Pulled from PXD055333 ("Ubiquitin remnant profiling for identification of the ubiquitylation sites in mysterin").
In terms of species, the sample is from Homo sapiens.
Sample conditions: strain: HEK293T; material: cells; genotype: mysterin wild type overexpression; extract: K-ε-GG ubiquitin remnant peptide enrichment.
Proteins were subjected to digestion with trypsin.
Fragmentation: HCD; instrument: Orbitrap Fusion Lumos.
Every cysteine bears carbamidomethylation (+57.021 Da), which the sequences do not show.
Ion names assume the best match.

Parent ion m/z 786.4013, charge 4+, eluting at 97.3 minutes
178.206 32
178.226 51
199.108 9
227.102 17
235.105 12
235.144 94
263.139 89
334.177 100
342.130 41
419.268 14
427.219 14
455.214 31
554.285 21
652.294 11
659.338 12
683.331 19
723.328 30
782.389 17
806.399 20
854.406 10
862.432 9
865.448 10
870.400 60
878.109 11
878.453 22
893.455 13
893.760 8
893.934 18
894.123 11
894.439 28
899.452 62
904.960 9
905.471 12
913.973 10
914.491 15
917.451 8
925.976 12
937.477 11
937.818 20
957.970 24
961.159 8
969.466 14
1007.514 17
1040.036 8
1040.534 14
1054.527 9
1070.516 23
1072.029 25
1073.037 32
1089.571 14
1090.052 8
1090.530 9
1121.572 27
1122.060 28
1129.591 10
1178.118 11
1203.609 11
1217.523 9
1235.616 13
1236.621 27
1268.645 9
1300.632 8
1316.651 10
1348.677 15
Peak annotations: 652.294 -> y5+, 723.328 -> y6+ +A, 870.400 -> y7+ +F, 969.466 -> y8+ +V, 1070.516 -> y9+ +T, 1300.632 -> y11+ +VM, 893.934 -> y14++ +PK(gg)M(ox), 957.970 -> y15++ +K, 1007.514 -> y16++ +V, 1072.029 -> y17++ +E, 1121.572 -> y18++ +V, 1178.118 -> y19++ +L, 1235.616 -> y20++ +D, 1348.677 -> y22++ +PE, 899.452 -> y22+++, 263.139 -> b2+ +VY, 334.177 -> b3+ +A, 1129.591 -> b10+, 806.399 -> y7-CH4SO+, 905.471 -> y8-CH4SO+, 1236.621 -> y11-CH4SO+, 925.976 -> y15-CH4SO++, 1040.036 -> y17-CH4SO++, 1089.571 -> y18-CH4SO++, 235.144 -> a2+, 199.108 -> PE-CO internal, 227.102 -> PE internal, 342.130 -> PED internal, 455.214 -> LPED internal, 554.285 -> PEDLV internal, 683.331 -> PEDLVE internal, 894.439 -> y14++ iso1, 1040.534 -> y17-CH4SO++ iso1
Candidate: VYALPEDLVEVKPK(gg)M(ox)VMTVFACLM(ox)GR
Assignment confidence: 75%
Runners-up: VYALPEDLVEVKPK(gg)MVM(ox)TVFACLM(ox)GR (prob. 15%); VYALPEDLVEVK(gg)PKM(ox)VMTVFACLM(ox)GR (prob. 5%)
The doubt is over which residue is modified.
Protein's organism: Homo sapiens